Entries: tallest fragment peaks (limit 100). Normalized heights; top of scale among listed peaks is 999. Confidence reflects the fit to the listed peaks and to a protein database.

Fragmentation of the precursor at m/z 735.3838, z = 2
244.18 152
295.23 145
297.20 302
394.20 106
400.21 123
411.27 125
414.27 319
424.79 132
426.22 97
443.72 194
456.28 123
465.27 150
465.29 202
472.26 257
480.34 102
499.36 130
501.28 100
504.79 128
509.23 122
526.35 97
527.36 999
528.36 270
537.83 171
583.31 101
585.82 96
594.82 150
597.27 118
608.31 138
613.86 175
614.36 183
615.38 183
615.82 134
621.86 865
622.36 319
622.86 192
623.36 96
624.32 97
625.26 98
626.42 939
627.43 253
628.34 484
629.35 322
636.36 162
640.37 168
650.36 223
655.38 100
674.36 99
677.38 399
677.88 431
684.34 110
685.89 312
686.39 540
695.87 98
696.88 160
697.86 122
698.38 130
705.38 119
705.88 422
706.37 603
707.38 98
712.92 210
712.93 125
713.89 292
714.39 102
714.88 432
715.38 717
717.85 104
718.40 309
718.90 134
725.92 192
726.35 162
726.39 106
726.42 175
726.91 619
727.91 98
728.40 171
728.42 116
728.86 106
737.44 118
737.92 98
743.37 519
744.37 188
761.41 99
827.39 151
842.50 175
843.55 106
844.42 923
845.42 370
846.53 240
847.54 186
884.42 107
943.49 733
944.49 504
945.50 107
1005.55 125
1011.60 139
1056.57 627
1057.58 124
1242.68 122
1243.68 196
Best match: VQK[Carboxymethyl]LVTDYFNGK - 75%
Precursor neutral mass: 1468.753 Da
What each peak is: 414.27 b3, 465.29 y4, 472.26 y8++, 499.36 a4, 527.36 b4, 528.36 b4 M+1, 608.31 b5-H2O, 621.86 y10++, 626.42 b5, 627.43 b5 M+1, 628.34 y5, 685.89 y11++, 726.42 precursor-H2O++, 743.37 y6, 744.37 y6 M+1, 827.39 y7-NH3, 842.50 b7, 843.55 b7 M+1, 844.42 y7, 845.42 y7 M+1, 943.49 y8, 944.49 y8 M+1, 1005.55 b8, 1056.57 y9, 1057.58 y9 M+1, 1242.68 y10

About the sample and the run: Biological source: Saccharomyces cerevisiae. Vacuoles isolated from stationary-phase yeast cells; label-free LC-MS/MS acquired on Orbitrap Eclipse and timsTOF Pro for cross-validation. The enzyme used for digestion was trypsin. Fragments were measured at unit resolution, so match them within 0.5 m/z.